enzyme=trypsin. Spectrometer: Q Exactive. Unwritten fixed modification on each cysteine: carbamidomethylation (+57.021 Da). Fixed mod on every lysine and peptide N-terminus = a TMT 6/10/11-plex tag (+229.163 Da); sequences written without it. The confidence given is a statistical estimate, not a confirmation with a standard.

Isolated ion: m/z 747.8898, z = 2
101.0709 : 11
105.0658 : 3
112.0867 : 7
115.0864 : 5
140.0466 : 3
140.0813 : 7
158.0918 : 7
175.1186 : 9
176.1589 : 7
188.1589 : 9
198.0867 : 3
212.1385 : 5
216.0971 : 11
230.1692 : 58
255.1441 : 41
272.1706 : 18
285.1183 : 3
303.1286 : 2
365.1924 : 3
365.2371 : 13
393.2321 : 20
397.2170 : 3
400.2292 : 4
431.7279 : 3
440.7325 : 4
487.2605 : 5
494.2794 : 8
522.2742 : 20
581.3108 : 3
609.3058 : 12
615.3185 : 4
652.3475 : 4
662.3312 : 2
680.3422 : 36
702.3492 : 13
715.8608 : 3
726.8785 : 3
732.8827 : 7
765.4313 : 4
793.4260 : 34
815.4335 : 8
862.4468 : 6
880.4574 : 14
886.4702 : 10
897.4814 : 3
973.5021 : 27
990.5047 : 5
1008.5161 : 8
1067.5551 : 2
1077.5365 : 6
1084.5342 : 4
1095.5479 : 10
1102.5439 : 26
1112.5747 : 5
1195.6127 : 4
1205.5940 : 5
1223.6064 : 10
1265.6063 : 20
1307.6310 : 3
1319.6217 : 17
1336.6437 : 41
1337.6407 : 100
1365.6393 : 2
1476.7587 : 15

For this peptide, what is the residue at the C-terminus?
Arginine, symbol R.

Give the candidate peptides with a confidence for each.
YESAISQSQPR (confident, 99%)

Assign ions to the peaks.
[(101.07, "Q immonium"), (112.09, "R-NH3 immonium"), (158.09, "y1-NH3"), (175.12, "y1"), (198.09, "int(SQ-H2O)"), (216.10, "int(SQ)"), (230.17, "tag ion"), (255.14, "y2-NH3"), (272.17, "y2"), (285.12, "int(SQS-H2O)"), (303.13, "int(SQS)"), (365.24, "a1"), (393.23, "b1"), (400.23, "y3"), (487.26, "y4"), (494.28, "a2"), (522.27, "b2"), (581.31, "a3"), (609.31, "b3"), (615.32, "y5"), (652.35, "a4"), (662.33, "b4-H2O"), (680.34, "b4"), (702.35, "y6"), (765.43, "a5"), (793.43, "b5"), (815.43, "y7"), (862.45, "b6-H2O"), (880.46, "b6"), (886.47, "y8"), (973.50, "y9"), (990.50, "b7-H2O"), (1008.52, "b7"), (1067.56, "a8"), (1077.54, "b8-H2O"), (1084.53, "y10-H2O"), (1095.55, "b8"), (1102.54, "y10"), (1195.61, "a9"), (1205.59, "b9-H2O"), (1223.61, "b9")]

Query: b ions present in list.
b1, b2, b3, b4, b5, b6, b7, b8 and b9.

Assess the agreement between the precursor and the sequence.
The calculated m/z equals 747.8911; accordingly, the error equals -1.8 ppm.

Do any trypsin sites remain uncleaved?
It has none.

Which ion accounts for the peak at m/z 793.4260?
Ion b5 is the peak at m/z 793.4260: the first 5 residues (YESAI), charge 1+.